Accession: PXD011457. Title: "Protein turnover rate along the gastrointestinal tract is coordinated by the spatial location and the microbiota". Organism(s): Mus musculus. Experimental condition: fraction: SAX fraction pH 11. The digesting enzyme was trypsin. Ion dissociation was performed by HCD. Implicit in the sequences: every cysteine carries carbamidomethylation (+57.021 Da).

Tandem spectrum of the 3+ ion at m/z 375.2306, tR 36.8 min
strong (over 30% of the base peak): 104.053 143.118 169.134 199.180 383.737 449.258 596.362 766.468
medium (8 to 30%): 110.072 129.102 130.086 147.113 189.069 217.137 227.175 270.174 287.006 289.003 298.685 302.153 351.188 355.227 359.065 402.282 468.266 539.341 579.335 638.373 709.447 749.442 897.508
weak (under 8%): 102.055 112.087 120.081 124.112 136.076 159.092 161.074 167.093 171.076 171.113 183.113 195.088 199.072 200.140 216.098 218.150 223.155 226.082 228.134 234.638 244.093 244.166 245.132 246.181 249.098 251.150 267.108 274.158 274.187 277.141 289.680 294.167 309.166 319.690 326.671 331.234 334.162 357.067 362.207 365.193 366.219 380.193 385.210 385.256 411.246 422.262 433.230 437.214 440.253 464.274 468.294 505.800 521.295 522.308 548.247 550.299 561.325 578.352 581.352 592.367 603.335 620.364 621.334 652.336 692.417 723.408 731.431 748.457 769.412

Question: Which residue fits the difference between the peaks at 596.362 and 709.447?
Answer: Peak-to-peak difference 113.085; matches leucine or isoleucine (L/I), residue mass 113.084.

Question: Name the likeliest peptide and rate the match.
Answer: LIMGIGHRVK [0.99]

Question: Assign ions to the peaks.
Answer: 596.362 is y5, 199.180 is a2, 766.468 is y7, 104.053 is Imm-M, 449.258 is y8++, 383.737 is y7++, 143.118 is int(GI-CO), 129.102 is y1-H2O, 298.685 is y5++, 217.137 is int(IM-CO), 189.069 is int(MG), 147.113 is y1, 539.341 is y4, 110.072 is Imm-H, 130.086 is y1-NH3, 402.282 is y3, 355.227 is y6++, 302.153 is int(IMG), 709.447 is y6, 227.175 is b2, 579.335 is y5-NH3, 270.174 is y4++, 749.442 is y7-NH3, 897.508 is y8, 351.188 is int(GHR), 171.113 is int(GI), 161.074 is int(MG-CO), 195.088 is int(GH), 245.132 is int(IM), 385.256 is y3-NH3, 167.093 is int(GH-CO), 228.134 is int(GIG), 505.800 is y9++, 246.181 is y2, 365.193 is int(GIGH), 294.167 is int(HR), 112.087 is Imm-R-NH3, 692.417 is y6-NH3, 464.274 is int(IGHR)

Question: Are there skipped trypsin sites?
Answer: 1, C-terminal to R8.

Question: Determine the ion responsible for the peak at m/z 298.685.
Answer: The peak at m/z 298.685 is the ion y5++, which here means the last 5 residues (GHRVK), charge 2+.

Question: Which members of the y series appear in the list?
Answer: y1, y2, y3, y4, y5, y6, y7, y8 and y9.